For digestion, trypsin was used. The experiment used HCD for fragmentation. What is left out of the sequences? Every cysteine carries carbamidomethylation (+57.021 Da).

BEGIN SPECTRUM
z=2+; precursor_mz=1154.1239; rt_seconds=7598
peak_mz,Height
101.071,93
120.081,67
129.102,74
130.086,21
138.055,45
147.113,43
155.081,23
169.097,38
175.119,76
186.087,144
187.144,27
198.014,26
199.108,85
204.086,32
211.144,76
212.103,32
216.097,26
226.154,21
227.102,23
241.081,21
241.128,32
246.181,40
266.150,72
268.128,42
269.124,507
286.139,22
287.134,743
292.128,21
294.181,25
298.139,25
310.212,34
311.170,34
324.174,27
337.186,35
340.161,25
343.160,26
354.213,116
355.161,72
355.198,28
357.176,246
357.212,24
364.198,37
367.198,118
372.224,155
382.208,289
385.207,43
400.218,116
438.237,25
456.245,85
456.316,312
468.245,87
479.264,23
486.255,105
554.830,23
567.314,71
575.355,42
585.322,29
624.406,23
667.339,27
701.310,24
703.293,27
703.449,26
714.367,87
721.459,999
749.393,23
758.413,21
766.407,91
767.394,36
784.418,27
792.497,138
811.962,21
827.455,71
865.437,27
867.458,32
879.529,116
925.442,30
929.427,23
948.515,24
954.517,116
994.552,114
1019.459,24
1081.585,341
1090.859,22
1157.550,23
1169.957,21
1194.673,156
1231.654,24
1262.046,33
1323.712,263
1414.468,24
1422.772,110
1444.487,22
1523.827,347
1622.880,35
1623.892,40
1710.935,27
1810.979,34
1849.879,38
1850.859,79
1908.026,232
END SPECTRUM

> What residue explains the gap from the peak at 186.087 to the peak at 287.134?
With a residue mass of 101.048, threonine (T) matches the gap of 101.047.

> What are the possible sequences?
1. ANTLPTSVTVEISDSAPPAPLVK	firm, 99%

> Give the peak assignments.
147.11 [y1] | 246.18 [y2] | 456.32 [y4] | 624.41 [y6] | 721.46 [y7] | 792.50 [y8] | 879.53 [y9] | 994.55 [y10] | 1081.59 [y11] | 1194.67 [y12] | 1323.71 [y13] | 1422.77 [y14] | 1523.83 [y15] | 1810.98 [y18] | 1908.03 [y19] | 954.52 [y19^2+] | 186.09 [b2] | 287.13 [b3] | 400.22 [b4] | 784.42 [b8] | 129.10 [y1-H2O] | 130.09 [y1-NH3] | 269.12 [b3-H2O] | 382.21 [b4-H2O] | 479.26 [b5-H2O] | 667.34 [b7-H2O] | 766.41 [b8-H2O] | 767.39 [b8-NH3] | 867.46 [b9-H2O] | 372.22 [a4] | 169.10 [internal-AP] | 199.11 [internal-PT] | 211.14 [internal-LP] | 216.10 [internal-NT] | 266.15 [internal-APP] | 268.13 [internal-PTS-H2O] | 286.14 [internal-PTS] | 310.21 [internal-PLV] | 337.19 [internal-APPA] | 385.21 [internal-PTSV] | 486.26 [internal-PTSVT] | 575.36 [internal-PPAPLV] | 585.32 [internal-PTSVTV]

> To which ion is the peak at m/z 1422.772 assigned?
The peak at m/z 1422.772 is assigned to y14, which represents the last 14 residues (VEISDSAPPAPLVK), charge 1+.